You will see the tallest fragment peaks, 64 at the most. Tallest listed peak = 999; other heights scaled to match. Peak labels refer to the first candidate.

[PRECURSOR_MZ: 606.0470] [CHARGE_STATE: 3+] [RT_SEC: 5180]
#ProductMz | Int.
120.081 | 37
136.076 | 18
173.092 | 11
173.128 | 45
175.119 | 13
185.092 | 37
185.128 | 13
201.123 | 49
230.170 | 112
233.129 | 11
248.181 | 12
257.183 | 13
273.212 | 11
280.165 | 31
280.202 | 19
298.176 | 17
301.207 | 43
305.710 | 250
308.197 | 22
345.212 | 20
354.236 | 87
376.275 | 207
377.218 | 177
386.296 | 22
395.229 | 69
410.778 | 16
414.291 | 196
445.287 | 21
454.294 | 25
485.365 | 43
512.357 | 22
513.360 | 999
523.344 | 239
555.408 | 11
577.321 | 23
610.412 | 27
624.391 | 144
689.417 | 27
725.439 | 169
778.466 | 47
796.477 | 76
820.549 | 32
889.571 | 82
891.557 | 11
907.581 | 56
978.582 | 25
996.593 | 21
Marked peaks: 120.081: immonium F | 173.092: int(AT) | 173.128: int(IS-CO) | 185.128: int(LA) | 201.123: int(IS) | 230.170: intact tag | 273.212: a1 | 280.165: int(PIS-H2O) | 298.176: int(PIS) | 301.207: b1 | 308.197: int(PPI) | 376.275: y1 | 386.296: a2 | 395.229: int(PPIS) | 414.291: b2 | 485.365: a3 | 513.360: b3 | 523.344: y2 | 610.412: b4 | 624.391: y3 | 725.439: y4 | 778.466: y5-H2O | 796.477: y5 | 820.549: b6 | 889.571: b7-H2O | 891.557: y6-H2O | 907.581: b7 | 978.582: y7-H2O | 996.593: y7
Candidate: [TMT6plex]-ALVPPISLATTFK[TMT6plex] [firm]
PTMs: a TMT 6/10/11-plex tag on the N-terminus and a TMT 6/10/11-plex tag on K13; Theoretical neutral mass: 1815.1276 Da; Precursor error: -4.6 ppm; Share of listed intensity explained: 78%; Protein's organism: Equus caballus; Order not shown by the fragments: P5-I6

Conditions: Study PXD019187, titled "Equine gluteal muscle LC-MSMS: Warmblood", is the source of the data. Species: Equus caballus. The sample: strain: Warmblood; material: gluteus medius muscle; mixed groups: myofibrillar myopathy and control horses in one TMT10 set; extract: RIPA buffer protein extract, tryptic peptides. Peptides were produced with trypsin as the protease. Measurements were performed with Q Exactive HF as the instrument.